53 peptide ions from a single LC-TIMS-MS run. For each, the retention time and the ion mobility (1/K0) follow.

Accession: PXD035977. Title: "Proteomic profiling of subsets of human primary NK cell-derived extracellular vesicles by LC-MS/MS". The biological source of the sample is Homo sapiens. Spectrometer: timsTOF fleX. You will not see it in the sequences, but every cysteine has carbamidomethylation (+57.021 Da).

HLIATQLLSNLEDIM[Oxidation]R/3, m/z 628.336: 43.5 min, 1/K0 0.884
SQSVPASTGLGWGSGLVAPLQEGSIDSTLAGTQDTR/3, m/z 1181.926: 50.9 min, 1/K0 1.211
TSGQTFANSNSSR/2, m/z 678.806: 7.7 min, 1/K0 0.944
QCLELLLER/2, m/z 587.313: 31.2 min, 1/K0 0.919
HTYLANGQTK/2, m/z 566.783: 4.3 min, 1/K0 0.886
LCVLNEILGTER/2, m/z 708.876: 41.1 min, 1/K0 0.984
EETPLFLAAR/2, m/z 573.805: 29.3 min, 1/K0 0.880
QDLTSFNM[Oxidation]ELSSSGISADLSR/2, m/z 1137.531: 39.1 min, 1/K0 1.242
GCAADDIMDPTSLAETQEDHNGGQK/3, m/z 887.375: 26.5 min, 1/K0 0.941
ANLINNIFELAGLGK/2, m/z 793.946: 58.3 min, 1/K0 1.054
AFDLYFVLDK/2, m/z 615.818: 47.9 min, 1/K0 0.921
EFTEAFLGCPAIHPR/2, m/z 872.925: 30.4 min, 1/K0 1.130
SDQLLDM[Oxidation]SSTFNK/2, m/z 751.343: 21.7 min, 1/K0 0.975
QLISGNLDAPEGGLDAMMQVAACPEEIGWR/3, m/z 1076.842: 56.8 min, 1/K0 1.077
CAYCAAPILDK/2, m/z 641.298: 21.1 min, 1/K0 0.933
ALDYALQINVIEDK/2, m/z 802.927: 38.8 min, 1/K0 1.096
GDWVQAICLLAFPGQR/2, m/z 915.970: 56.5 min, 1/K0 1.118
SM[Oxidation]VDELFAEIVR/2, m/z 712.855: 46.7 min, 1/K0 0.971
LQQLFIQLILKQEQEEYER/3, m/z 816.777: 48.4 min, 1/K0 0.953
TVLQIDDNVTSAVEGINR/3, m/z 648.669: 37.7 min, 1/K0 0.905
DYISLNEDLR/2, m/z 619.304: 29.3 min, 1/K0 0.907
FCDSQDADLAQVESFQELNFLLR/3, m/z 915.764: 57.7 min, 1/K0 0.985
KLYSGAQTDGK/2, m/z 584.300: 6.9 min, 1/K0 0.892
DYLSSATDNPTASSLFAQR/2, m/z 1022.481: 36.3 min, 1/K0 1.197
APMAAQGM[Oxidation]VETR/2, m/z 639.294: 9.8 min, 1/K0 0.920
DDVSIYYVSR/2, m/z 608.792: 25.1 min, 1/K0 0.906
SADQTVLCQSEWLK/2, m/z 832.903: 30.4 min, 1/K0 1.042
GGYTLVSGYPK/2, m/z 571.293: 21.0 min, 1/K0 0.904
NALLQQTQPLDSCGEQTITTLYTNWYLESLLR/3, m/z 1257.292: 60.8 min, 1/K0 1.216
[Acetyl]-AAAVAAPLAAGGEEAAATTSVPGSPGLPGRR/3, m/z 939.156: 38.9 min, 1/K0 1.202
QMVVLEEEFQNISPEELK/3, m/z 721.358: 45.7 min, 1/K0 0.921
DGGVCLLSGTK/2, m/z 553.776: 20.8 min, 1/K0 0.880
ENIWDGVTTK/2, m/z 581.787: 24.2 min, 1/K0 0.869
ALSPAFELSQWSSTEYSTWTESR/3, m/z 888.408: 50.9 min, 1/K0 0.932
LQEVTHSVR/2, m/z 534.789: 8.0 min, 1/K0 0.881
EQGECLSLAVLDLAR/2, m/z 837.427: 46.0 min, 1/K0 1.063
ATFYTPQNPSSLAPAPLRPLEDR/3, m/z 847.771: 35.7 min, 1/K0 0.951
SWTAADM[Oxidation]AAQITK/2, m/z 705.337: 20.3 min, 1/K0 0.977
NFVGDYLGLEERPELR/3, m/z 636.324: 35.6 min, 1/K0 0.906
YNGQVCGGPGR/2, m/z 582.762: 8.2 min, 1/K0 0.855
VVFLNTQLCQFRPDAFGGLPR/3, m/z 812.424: 46.0 min, 1/K0 0.963
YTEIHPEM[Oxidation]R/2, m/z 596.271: 8.4 min, 1/K0 0.885
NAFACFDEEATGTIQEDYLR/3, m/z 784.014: 42.4 min, 1/K0 1.020
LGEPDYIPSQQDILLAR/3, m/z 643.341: 38.7 min, 1/K0 0.914
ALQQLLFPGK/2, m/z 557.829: 32.3 min, 1/K0 0.876
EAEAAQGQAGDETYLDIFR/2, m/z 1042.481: 39.1 min, 1/K0 1.188
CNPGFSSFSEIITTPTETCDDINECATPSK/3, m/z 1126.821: 43.1 min, 1/K0 1.113
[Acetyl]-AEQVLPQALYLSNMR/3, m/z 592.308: 52.1 min, 1/K0 0.866
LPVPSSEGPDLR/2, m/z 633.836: 22.5 min, 1/K0 0.924
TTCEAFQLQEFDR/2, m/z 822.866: 29.4 min, 1/K0 1.029
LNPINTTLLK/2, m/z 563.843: 27.8 min, 1/K0 0.879
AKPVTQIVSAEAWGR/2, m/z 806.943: 23.7 min, 1/K0 1.059
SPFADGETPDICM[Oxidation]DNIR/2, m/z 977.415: 27.1 min, 1/K0 1.124